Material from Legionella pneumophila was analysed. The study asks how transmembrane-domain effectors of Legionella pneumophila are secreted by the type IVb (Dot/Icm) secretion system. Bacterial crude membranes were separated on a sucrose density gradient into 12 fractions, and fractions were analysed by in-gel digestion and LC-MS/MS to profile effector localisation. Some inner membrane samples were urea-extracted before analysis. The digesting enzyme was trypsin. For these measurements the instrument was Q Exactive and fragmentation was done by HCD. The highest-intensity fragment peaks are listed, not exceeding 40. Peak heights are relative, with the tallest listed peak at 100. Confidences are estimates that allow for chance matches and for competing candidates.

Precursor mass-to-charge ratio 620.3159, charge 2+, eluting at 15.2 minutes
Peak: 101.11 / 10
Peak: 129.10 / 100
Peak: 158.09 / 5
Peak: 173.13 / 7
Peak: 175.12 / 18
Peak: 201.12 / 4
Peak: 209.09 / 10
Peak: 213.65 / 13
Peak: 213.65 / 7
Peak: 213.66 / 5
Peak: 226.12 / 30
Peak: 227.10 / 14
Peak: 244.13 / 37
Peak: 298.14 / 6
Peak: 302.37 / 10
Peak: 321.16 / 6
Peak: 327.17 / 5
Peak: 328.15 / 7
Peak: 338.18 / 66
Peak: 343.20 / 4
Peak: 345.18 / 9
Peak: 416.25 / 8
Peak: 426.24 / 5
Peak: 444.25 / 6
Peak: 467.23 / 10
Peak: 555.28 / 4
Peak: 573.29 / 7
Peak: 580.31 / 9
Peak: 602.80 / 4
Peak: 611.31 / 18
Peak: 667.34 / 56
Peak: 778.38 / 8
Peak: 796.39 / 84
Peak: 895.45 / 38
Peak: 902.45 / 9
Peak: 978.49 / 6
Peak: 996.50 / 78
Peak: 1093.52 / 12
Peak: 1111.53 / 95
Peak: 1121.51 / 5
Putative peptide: KDTVESIEYR, probability 0.50 or KDTVESLEYR, probability 0.50
Neutral mass: 1238.617 Da
Annotation (top candidate):
- a1, 101.11
- y1-17, 158.09
- int(TV-28), 173.13
- y1, 175.12
- int(TV), 201.12
- b2-18, 226.12
- b2-17, 227.10
- b2, 244.13
- y2-17, 321.16
- b3-18, 327.17
- b3-17, 328.15
- y2, 338.18
- b3, 345.18
- a4, 416.25
- b4-18, 426.24
- b4, 444.25
- y3, 467.23
- b5-18, 555.28
- b5, 573.29
- y4, 580.31
- p-18^2+, 611.31
- y5, 667.34
- y6-18, 778.38
- y6, 796.39
- y7, 895.45
- b8, 902.45
- y8-18, 978.49
- y8, 996.50
- y9-18, 1093.52
- y9, 1111.53